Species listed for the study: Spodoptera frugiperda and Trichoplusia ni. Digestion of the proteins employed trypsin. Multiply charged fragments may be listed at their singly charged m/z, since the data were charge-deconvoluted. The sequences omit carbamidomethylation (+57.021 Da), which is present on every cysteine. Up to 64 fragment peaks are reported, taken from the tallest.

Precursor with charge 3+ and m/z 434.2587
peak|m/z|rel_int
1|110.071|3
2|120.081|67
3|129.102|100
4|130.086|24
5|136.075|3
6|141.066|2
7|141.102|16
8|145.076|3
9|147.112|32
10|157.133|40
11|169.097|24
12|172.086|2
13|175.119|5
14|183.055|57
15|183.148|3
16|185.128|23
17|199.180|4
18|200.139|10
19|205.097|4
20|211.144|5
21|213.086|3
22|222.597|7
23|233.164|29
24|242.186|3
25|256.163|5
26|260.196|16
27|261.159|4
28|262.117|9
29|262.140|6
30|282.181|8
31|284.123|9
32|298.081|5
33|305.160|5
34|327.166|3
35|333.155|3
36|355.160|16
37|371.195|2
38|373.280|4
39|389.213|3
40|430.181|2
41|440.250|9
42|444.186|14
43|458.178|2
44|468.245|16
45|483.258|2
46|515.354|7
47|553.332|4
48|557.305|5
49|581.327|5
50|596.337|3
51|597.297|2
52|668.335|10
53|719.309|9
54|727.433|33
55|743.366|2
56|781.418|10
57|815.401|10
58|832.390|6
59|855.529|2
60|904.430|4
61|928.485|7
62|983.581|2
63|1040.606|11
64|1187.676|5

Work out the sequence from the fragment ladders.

The precursor is at m/z 434.2587, its charge is 3+, and its neutral mass is 1299.754 Da.

y fragments, read from the C-terminus, starting with one water and one proton (19.018):
y1 147.112: +128.094 = K
y2 260.196: +113.084 = L/I
y3 373.280: +113.084 = L/I
y5 515.354: +142.074 = tentatively A + A
y7 727.433: +212.079 = maybe D + P; order not shown
y8 855.529: +128.096 = K
y ion 983.581: +128.052 = maybe Q, or A + G; order not shown
y ion 1040.606: +57.025 = G
y ion 1187.676: +147.070 = F
Remainder from the last y ion to MH+: 113.09 = L/I

From the N-terminus, the b series, with one proton (1.007) as its origin:
b2 261.159: +260.152 = maybe F + L/I; order not shown
b ion 928.485: +667.326 = unidentified residues
MH+ - H2O - last b ion: 354.27 = unidentified residues

What the steps support is LFG[128.052]K[212.079][142.074]LLK; they leave the rest open. L is written for L/I.

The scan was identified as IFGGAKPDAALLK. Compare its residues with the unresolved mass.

GA weighs 128.059, for the gap of 128.052.
PD weighs 212.080, for the gap of 212.079.
AA weighs 142.074, for the gap of 142.074.
Total: 1299.755 Da calculated, 1299.754 Da from the precursor.

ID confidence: very strong
Ion assignments:
* 129.102 = y1-18
* 120.081 = imm(F)
* 727.433 = y7
* 147.112 = y1
* 233.164 = a2
* 130.086 = y1-17
* 468.245 = internal PDAAL
* 355.160 = internal PDAA
* 260.196 = y2
* 1040.606 = y11
* 284.123 = internal PDA
* 262.117 = internal FGG
* 928.485 = b10
* 515.354 = y5
* 1187.676 = y12
* 557.305 = b6-17
* 581.327 = internal PDAALL
* 256.163 = internal AAL
* 261.159 = b2
* 373.280 = y3
* 333.155 = internal FGGA
* 242.186 = y2-18
* 983.581 = y10
* 855.529 = y8
* 371.195 = internal DAAL